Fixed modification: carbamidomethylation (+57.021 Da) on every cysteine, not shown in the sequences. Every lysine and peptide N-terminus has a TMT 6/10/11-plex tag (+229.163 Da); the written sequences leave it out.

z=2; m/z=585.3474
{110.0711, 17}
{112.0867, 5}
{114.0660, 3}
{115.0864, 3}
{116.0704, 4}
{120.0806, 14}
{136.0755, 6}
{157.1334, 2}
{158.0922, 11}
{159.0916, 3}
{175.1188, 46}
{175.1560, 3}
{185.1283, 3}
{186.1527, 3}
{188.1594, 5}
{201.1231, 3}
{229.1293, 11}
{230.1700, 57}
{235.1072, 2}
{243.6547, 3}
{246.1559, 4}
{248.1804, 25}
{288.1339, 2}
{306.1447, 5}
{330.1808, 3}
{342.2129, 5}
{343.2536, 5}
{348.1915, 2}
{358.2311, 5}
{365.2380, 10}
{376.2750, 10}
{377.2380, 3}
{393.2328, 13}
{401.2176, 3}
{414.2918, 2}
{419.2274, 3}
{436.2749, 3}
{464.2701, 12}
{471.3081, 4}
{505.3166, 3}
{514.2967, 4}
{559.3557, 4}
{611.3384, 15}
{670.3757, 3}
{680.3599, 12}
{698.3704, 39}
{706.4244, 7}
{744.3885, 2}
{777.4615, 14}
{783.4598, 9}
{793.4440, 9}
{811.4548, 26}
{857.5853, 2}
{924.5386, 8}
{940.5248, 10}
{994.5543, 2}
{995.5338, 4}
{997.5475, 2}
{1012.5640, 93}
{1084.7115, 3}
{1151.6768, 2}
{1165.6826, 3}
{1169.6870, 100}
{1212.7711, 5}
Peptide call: YAFSLLAR
Estimated confidence: secure, 99%
Alternative assignments: none found
Modifications: only the fixed ones | Chemical formula: C53[13C]4H89N12[15N]O13 | Mass error: -0.4 ppm | Matched intensity: 65% | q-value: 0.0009 | Protein match: Epidermal growth factor receptor kinase substrate 8-like protein 1 (EPS8L1, Q8TE68) | Location: 325-332 | Organism: Homo sapiens | Order taken from the database: none
Ions assigned:
imm. R-NH3	112.09
imm. F	120.08
imm. Y	136.08
y1-NH3	158.09
y1	175.12
y2-NH3	229.13
cleaved tag	230.17
y2	246.16
int AFS-H2O	288.13
int AFS	306.14
int FSL-H2O	330.18
y3-NH3	342.21
int FSL	348.19
a1	365.24
b1	393.23
int AFSL	419.23
a2	436.27
b2	464.27
y5	559.36
b3	611.34
a4	670.38
b4-H2O	680.36
b4	698.37
y6	706.42
y7	777.46
a5	783.46
b5-H2O	793.44
b5	811.45
b6	924.54
prec	1169.69

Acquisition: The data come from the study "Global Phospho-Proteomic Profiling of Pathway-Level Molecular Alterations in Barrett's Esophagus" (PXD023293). This sample is of Homo sapiens origin. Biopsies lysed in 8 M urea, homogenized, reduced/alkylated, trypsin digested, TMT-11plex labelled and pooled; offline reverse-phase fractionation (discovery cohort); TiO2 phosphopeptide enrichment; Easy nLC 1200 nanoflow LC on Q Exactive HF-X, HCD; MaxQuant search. Conditions of this sample: material: esophageal biopsy; multiplexed: Barrett's esophagus, paired adjacent normal and non-Barrett's control biopsies. Digestion protease: trypsin. Mass spectrometer used: Q Exactive HF-X. Multiply charged fragments may be listed at their singly charged m/z, since the data were charge-deconvoluted.